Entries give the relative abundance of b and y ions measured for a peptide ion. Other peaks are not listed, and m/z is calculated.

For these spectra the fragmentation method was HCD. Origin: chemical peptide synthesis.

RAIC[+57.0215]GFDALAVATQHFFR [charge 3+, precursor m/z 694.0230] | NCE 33
175.119(1484) y1; 303.661(601) y4^2; 322.187(945) y2; 341.230(939) b3
353.179(200) b6^2; 410.692(1274) b7^2; 418.214(835) y6^2; 446.211(3313) b8^2
453.733(1087) y7^2; 469.256(1319) y3; 501.260(464) b4; 502.753(1688) b9^2
503.267(1915) y8^2; 538.271(1198) b10^2; 538.785(1568) y9^2; 558.282(1404) b5
595.327(267) y10^2; 606.315(2614) y4; 688.359(258) y12^2; 705.350(857) b6
734.373(1875) y5; 806.407(219) b15^2; 820.377(5551) b7; 835.421(4819) y6
891.414(9999) b8; 906.458(8451) y7; 953.475(170) b17^2; 1004.498(2602) b9
1005.526(5410) y8; 1075.535(5078) b10; 1076.564(6708) y9; 1174.604(612) b11
1189.648(617) y10; 1245.641(457) b12

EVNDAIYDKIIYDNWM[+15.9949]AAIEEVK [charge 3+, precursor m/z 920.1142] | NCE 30
147.113(2484) y1; 229.118(1795) b2; 246.181(3520) y2; 375.224(1540) y3
504.266(4170) y4; 529.225(3999) b5; 546.773(1883) y9^2; 617.350(3269) y5
642.309(3054) b6; 688.388(4392) y6; 759.425(9145) y7; 906.460(7836) y8
919.971(9999) y15^2; 1059.017(2407) y17^2; 1092.539(3213) y9; 1115.559(1503) y18^2
1161.579(2301) b10; 1206.582(2636) y10; 1274.663(2076) b11; 1321.609(2439) y11
1484.673(4401) y12; 1597.757(1721) y13

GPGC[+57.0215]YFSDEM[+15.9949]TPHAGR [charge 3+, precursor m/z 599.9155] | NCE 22
155.081(617) b2; 212.103(499) b3; 269.148(1883) y5^2; 372.134(3659) b4
457.711(2251) y8^2; 515.225(601) y9^2; 535.197(2871) b5; 537.289(3440) y5
558.741(5507) y10^2; 632.275(9140) y11^2; 638.337(771) y6; 682.265(982) b6
713.806(9999) y12^2; 793.822(776) y13^2; 822.333(4782) y14^2; 884.324(870) b8

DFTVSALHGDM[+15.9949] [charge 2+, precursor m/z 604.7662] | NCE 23
166.053(669) y1; 263.103(3278) b2; 338.102(265) y3; 364.150(3767) b3
423.195(208) y8^2; 463.219(731) b4; 473.719(2002) y9^2; 475.161(926) y4
522.243(98) b10^2; 547.253(191) y10^2; 550.251(355) b5; 588.245(1191) y5
621.288(155) b6; 659.282(1737) y6; 734.372(100) b7; 746.314(9999) y7
845.382(4160) y8; 871.431(247) b8; 946.430(4948) y9; 1043.479(334) b10

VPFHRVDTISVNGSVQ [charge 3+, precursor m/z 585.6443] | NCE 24
147.076(9999) y1; 246.145(1727) y2; 533.296(184) b9^2; 576.812(1084) b10^2
626.346(630) b11^2; 683.367(1223) b12^2; 711.878(1783) b13^2; 755.394(4277) b14^2
804.928(2658) b15^2; 851.452(212) b7; 1065.584(317) b9; 1251.684(203) b11

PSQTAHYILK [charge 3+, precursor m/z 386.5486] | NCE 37
147.113(9999) y1; 185.092(2773) b2; 187.144(238) y3^2; 260.197(4870) y2
311.651(4104) b6^2; 313.151(1496) b3; 337.205(950) y5^2; 373.281(1435) y3
393.182(1920) b7^2; 485.235(2263) b5; 536.344(2395) y4; 622.294(5605) b6
673.403(934) y5; 744.440(487) y6; 785.358(508) b7; 845.488(410) y7

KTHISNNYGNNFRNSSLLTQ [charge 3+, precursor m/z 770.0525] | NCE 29
147.076(9999) y1; 248.124(7885) y2; 361.208(421) y3; 367.209(547) b3
480.293(851) b4; 508.251(210) b9^2; 695.829(279) b12^2; 795.411(396) b7
917.933(2189) b16^2; 958.474(375) b8; 974.475(4597) b17^2; 1031.017(5605) b18^2
1081.541(2131) b19^2

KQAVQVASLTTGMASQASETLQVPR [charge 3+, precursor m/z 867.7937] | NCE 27
175.119(1267) y1; 272.172(9999) y2; 371.240(3672) y3; 427.266(813) b4
499.299(1680) y4; 555.325(1457) b5; 612.383(2240) y5; 658.356(817) b13^2
713.430(2330) y6; 725.430(1549) b7; 737.390(1050) b15^2; 836.938(2971) b17^2
842.473(878) y7; 925.547(1813) b9; 929.505(5649) y8; 995.499(1040) b20^2
1000.542(5380) y9; 1128.601(1655) y10; 1165.605(1008) b23^2; 1215.633(3772) y11
1286.670(1435) y12; 1315.704(848) b13; 1386.741(1199) b14

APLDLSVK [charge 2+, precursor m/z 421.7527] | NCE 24
147.113(512) y1; 169.097(814) b2; 246.181(101) y2; 282.181(169) b3
333.213(109) y3; 337.708(110) y6^2; 386.234(9999) y7^2; 397.208(153) b4
446.297(334) y4; 510.292(90) b5; 561.324(1111) y5; 674.408(2488) y6
771.461(835) y7

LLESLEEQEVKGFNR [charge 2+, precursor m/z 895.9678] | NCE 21
175.119(954) y1; 227.175(964) b2; 289.162(1376) y2; 356.218(821) b3
436.230(886) y3; 443.250(1137) b4; 493.252(9999) y4; 556.334(908) b5
621.347(4301) y5; 674.846(1366) y11^2; 685.377(1492) b6; 718.362(5644) y12^2
720.415(2524) y6; 782.884(7919) y13^2; 814.419(1614) b7; 839.426(1902) y14^2
849.458(2153) y7; 942.478(920) b8; 977.516(2737) y8; 1071.520(2236) b9
1106.559(3672) y9; 1170.589(3801) b10; 1235.601(3811) y10; 1298.684(1534) b11
1348.686(859) y11; 1435.718(1135) y12; 1502.774(1243) b13; 1616.817(879) b14

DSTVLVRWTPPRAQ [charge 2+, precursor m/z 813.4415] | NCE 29
147.076(757) y1; 203.066(64) b2; 218.114(477) y2; 304.114(343) b3
403.182(665) b4; 471.267(128) y4; 506.278(99) y8^2; 516.266(617) b5
555.812(119) y9^2; 568.320(1902) y5; 612.354(211) y10^2; 615.335(150) b6
661.888(189) y11^2; 669.368(748) y6; 704.888(1899) b12^2; 712.412(144) y12^2
740.407(1402) b13^2; 755.928(9999) y13^2; 771.436(579) b7; 855.447(1225) y7
957.515(241) b8; 1058.563(1588) b9

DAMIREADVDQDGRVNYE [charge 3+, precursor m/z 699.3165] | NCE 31
148.060(5722) y1; 187.071(2436) b2; 311.124(4277) y2; 318.112(1866) b3
358.673(493) b6^2; 425.167(415) y3; 431.196(294) b4; 451.705(657) b8^2
490.725(254) y8^2; 524.235(197) y4; 558.753(161) b10^2; 587.297(676) b5
680.336(225) y5; 716.340(2159) b6; 737.358(4008) y6; 786.857(2837) b14^2
787.377(3679) b7; 833.377(903) y14^2; 836.391(2012) b15^2; 852.385(5312) y7
889.919(1034) y15^2; 893.413(9438) b16^2; 902.404(9999) b8; 955.439(1168) y16^2
974.945(1716) b17^2; 980.443(2077) y8; 1001.472(2499) b9; 1095.470(1750) y9
1116.499(2983) b10; 1244.558(208) b11; 1359.584(334) b12

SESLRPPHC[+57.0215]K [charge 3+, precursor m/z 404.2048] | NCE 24
147.113(108) y1; 217.082(1507) b2; 287.153(40) b5^2; 304.114(75) b3
307.143(554) y2; 319.658(42) y5^2; 397.708(294) y6^2; 444.202(40) y3
454.250(666) y7^2; 497.766(9999) y8^2; 532.751(73) b9^2; 541.255(34) y4
562.287(1119) y9^2; 638.308(458) y5; 794.409(33) y6

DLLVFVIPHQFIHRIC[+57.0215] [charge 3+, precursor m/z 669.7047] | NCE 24
179.048(3610) y1; 229.118(4511) b2; 342.202(4909) b3; 441.271(1610) b4
585.293(773) y4; 604.311(3369) y9^2; 660.853(3440) y10^2; 710.388(2055) y11^2
783.922(9999) y12^2; 833.456(6274) y13^2; 889.998(2101) y14^2